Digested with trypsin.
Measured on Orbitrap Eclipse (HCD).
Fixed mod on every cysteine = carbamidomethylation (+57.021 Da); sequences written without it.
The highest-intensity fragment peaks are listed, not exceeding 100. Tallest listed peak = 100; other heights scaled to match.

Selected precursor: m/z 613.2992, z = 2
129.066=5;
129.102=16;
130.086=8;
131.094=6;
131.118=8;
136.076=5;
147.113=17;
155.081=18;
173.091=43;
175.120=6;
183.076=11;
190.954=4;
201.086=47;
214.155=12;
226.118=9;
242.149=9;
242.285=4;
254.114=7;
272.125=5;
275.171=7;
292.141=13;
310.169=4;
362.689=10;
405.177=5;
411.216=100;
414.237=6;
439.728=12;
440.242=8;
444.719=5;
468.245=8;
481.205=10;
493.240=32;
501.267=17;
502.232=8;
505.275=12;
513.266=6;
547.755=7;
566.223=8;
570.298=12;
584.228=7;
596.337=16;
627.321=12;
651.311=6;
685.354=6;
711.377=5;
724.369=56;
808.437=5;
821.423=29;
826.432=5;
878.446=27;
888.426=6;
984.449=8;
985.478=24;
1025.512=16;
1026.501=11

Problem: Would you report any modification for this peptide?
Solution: No, there is none to report.

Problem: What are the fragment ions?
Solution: y_1 175.12; y_6 570.30; y_7 627.32; y_8 724.37; y_8(2+) 362.69; y_9 821.42; y_9(2+) 411.22; y_10 878.45; y_10(2+) 439.73; y_11 1025.51; y_11(2+) 513.27; b_2 201.09; b_4 405.18; b_5 502.23; b_2-18 183.08; a_2 173.09; internal GP 155.08

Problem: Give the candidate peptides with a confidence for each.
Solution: AEFGPPGPGPGSR 0.99

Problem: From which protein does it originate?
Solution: Aminopeptidase B (Rnpep, A0A8C2MKF9), residues 45 to 57 (not unique: other genes encoding it, 1).

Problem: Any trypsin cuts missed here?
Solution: Zero missed sites.

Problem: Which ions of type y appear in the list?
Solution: y1, y6, y7, y8, y9, y10 and y11.